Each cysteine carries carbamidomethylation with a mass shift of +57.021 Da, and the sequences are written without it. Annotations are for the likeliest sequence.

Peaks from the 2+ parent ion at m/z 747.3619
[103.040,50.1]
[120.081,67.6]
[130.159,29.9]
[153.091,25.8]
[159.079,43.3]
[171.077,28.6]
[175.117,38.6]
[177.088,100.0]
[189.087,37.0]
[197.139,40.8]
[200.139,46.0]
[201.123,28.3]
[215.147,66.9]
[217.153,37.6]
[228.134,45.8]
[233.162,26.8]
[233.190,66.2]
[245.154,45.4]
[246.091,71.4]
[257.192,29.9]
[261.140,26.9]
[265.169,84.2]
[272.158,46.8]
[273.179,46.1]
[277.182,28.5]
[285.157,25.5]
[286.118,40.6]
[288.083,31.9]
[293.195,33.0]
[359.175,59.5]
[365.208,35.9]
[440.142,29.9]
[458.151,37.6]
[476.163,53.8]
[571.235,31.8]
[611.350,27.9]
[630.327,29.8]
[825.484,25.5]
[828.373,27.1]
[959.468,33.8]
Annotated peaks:
mz,ion
159.079,y2-H2O
171.077,b2-H2O
177.088,y2
189.087,b2
272.158,y3-H2O
288.083,int DGD
359.175,int IMN
458.151,b5-H2O
476.163,b5
571.235,b6-H2O
630.327,y6-H2O
828.373,b9-H2O
959.468,b10
Peptide: STDGDIVSAIMNLTG, good
PTMs: none
Chemical formula: C61H104N16O25S
Precursor error: +0.9 ppm
Matched intensity: 33%
Bond coverage: 4 of 14
Precursor neutral mass: 1492.709 Da
Order taken from the database: S1-T2, D3-D5, I6-I10, M11-L13, T14-G15

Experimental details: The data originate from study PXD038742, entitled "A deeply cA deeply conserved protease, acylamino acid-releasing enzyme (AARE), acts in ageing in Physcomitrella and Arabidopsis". The sample: organism: Physcomitrella patens. Digest: trypsin. Acquisition instrument: Q Exactive.